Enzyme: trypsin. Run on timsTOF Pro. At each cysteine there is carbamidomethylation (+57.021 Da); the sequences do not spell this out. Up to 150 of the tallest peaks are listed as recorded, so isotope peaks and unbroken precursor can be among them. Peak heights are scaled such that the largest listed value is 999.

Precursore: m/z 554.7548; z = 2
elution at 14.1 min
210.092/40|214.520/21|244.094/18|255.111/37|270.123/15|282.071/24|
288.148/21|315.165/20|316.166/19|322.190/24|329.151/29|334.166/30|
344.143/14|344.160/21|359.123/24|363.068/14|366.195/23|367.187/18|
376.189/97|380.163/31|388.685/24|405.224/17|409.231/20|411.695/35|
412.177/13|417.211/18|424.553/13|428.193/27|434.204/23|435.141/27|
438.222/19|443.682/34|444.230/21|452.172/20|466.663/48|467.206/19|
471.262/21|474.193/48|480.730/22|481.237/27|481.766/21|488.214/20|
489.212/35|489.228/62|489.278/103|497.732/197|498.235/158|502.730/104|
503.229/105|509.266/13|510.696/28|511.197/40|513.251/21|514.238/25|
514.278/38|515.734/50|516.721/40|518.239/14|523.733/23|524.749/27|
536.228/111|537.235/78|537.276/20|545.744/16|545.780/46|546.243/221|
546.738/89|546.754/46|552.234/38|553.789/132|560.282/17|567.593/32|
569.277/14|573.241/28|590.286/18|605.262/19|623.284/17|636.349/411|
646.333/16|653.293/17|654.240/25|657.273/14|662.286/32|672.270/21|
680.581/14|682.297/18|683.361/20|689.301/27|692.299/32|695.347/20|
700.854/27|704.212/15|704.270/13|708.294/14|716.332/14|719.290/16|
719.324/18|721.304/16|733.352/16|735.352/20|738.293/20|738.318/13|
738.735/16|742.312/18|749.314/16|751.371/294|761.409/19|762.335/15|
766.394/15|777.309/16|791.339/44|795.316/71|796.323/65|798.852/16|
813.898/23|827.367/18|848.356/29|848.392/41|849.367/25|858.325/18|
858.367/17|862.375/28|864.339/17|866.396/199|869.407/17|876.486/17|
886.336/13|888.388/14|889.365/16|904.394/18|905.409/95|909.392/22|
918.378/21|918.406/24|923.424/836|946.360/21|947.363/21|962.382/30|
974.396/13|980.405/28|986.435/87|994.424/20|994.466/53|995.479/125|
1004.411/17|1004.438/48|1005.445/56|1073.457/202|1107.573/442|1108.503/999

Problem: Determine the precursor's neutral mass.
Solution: By the relation M = (m/z − 1.00728) × 2, M is 1107.495 Da.

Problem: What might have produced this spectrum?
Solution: NAGDDFREGK 99%

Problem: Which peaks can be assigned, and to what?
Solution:
244.094 internal-AGD
315.165 y3-H2O
367.187 y6-H2O++
376.189 y6++
471.262 y4-H2O
489.212 y9-NH3++
489.278 y4
497.732 y9++
498.235 y9++ isotope
545.744 parent-H2O++
546.243 parent-NH3++
636.349 y5
733.352 y6-H2O
751.371 y6
848.392 y7-H2O
866.396 y7
905.409 y8-H2O
923.424 y8
962.382 b9
994.466 y9
1108.503 parent

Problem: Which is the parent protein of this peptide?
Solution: Octaprenyl diphosphate synthase (CCNA_02198, A0A0H3C986), residues 238 to 247.

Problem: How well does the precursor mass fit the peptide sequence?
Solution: We calculate m/z 554.7545, so the error is +0.5 ppm.

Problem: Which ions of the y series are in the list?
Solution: y4, y5, y6, y7, y8 and y9.

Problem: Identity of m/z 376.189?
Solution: m/z 376.189 is y6++: the last 6 residues (DFREGK), charge 2+.